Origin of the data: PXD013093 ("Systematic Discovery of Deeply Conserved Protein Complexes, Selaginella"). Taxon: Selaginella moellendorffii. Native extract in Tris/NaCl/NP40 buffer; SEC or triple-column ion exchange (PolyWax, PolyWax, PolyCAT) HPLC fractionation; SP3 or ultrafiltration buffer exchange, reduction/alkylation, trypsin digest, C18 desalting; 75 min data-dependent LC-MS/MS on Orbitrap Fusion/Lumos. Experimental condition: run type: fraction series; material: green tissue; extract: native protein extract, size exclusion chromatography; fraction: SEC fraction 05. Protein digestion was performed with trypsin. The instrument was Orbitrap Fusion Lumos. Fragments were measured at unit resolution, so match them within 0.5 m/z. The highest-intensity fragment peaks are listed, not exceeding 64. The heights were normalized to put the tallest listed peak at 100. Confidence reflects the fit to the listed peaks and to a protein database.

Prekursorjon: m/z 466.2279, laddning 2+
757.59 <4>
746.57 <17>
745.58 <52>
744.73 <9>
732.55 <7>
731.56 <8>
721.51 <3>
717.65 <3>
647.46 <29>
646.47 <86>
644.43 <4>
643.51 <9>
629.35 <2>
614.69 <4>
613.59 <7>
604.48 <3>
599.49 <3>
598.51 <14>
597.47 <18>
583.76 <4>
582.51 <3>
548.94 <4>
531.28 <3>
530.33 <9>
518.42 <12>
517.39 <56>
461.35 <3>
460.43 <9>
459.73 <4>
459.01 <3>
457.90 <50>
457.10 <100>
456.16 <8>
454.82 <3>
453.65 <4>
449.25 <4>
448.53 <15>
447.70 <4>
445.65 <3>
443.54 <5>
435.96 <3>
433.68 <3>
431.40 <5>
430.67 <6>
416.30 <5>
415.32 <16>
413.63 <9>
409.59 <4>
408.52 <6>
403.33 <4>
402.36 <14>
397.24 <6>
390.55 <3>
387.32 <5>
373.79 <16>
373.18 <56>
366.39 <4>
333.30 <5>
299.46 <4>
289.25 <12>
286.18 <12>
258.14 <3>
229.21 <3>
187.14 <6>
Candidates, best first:
#1 ADVEDINR [0.99]
Mods: none
Chemical formula: C37H62N12O16
Calculated mass: 930.4407 Da
Precursor mass error: +0.6 ppm
Share of listed intensity explained: 65%
Cleavages seen: 6 of 7
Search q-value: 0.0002
Measured neutral mass: 930.441 Da
Matched peaks: 289.25 [y2], 402.36 [y3], 517.39 [y4], 646.47 [y5], 745.58 [y6], 373.18 [y6++], 187.14 [b2], 286.18 [b3], 415.32 [b4], 530.33 [b5], 643.51 [b6], 757.59 [b7], 629.35 [y5-NH3], 397.24 [b4-H2O], 387.32 [a4], 457.10 [precursor-H2O++], 403.33 [y3 13C], 416.30 [b4 13C], 518.42 [y4 13C], 531.28 [b5 13C], 644.43 [b6 13C], 647.46 [y5 13C], 746.57 [y6 13C]